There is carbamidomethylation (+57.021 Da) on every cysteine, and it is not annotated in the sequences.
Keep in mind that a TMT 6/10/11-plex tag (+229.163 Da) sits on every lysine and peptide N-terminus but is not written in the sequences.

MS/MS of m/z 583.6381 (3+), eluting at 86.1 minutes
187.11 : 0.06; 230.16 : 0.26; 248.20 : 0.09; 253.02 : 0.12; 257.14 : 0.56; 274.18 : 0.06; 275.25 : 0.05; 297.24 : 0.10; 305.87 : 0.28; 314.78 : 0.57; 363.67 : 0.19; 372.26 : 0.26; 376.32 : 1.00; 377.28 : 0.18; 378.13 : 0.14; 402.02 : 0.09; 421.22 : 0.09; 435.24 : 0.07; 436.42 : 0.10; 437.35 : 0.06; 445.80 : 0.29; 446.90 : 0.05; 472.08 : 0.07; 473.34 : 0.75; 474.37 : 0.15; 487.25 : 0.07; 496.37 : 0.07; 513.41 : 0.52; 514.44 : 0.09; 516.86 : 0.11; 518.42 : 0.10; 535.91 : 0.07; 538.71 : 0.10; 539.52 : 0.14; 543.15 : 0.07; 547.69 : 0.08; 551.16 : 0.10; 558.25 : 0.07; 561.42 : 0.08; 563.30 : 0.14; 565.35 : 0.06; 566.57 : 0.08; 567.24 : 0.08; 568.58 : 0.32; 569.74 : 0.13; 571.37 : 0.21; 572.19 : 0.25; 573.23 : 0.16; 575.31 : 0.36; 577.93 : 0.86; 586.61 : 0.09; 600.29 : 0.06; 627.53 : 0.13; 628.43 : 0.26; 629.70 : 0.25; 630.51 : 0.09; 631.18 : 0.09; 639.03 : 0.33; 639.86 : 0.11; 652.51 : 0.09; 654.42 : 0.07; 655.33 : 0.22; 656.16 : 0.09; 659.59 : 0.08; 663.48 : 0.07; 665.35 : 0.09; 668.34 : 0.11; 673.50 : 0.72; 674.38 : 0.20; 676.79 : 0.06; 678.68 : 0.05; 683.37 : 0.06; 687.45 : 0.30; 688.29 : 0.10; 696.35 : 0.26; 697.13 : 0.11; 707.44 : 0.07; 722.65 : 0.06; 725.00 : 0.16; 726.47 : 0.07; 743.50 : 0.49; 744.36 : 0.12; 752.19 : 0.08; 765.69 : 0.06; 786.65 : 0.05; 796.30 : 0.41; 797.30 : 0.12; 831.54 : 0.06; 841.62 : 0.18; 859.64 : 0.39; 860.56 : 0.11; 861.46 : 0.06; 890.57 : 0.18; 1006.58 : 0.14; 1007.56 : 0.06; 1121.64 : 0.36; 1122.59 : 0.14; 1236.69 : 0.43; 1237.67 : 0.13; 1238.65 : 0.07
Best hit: QDISWFDDHK
Chance of being right: 0.99
Modifications: only the fixed ones | Elemental formula: C74[13C]8H119N17[15N]2O23 | Calculated monoisotopic mass: 1747.8935 Da | Explained intensity: 53% | Backbone bonds with an ion: 8 of 9 | Taxon: Mus musculus | Measured neutral mass: 1747.892 Da | Order taken from the database: I3-S4
Identified fragments: 314.78 y(3) 2+ | 372.26 y(4) 2+ | 376.32 y(1) | 377.28 y(1) iso1 | 445.80 y(5) 2+ | 473.34 b(2) | 474.37 b(2) iso1 | 496.37 y(2)-NH3 | 513.41 y(2) | 514.44 y(2) iso1 | 538.71 y(6) 2+ | 561.42 b(7) 2+ | 577.93 precursor-H2O 3+ | 628.43 y(3) | 639.03 y(8) 2+ | 673.50 b(4) | 674.38 b(4) iso1 | 687.45 b(9) 2+ or y(9)-H2O 2+ | 696.35 y(9) 2+ | 726.47 y(4)-NH3 | 743.50 y(4) | 744.36 y(4) iso1 | 859.64 b(5) | 860.56 b(5) iso1 | 890.57 y(5) | 1006.58 b(6) | 1007.56 b(6) iso1 | 1121.64 b(7) | 1122.59 b(7) iso1 | 1236.69 b(8) | 1237.67 b(8) iso1

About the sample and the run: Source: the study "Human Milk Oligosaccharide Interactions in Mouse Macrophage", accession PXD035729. The analysed material came from Mus musculus. Peptides were generated by digestion with trypsin. MS/MS fragmentation: CID. Low-resolution MS/MS; allow 0.5 m/z on fragment masses.